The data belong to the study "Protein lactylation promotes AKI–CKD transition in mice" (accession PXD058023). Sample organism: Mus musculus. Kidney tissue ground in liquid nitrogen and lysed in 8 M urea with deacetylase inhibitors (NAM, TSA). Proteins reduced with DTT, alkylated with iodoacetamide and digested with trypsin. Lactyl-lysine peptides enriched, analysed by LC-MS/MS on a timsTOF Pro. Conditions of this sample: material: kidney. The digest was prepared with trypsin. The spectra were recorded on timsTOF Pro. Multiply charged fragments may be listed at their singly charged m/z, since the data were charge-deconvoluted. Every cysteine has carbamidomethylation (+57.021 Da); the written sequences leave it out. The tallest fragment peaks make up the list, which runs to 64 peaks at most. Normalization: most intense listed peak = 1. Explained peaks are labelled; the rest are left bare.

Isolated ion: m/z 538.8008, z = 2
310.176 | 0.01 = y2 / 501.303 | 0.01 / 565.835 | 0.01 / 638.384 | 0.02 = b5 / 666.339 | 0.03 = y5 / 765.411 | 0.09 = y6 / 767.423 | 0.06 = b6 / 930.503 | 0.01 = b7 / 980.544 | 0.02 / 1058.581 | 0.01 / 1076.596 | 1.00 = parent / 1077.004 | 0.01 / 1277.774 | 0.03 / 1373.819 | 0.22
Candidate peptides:
1. PK[hydroxyisobutyryl]VQVEYK - 40%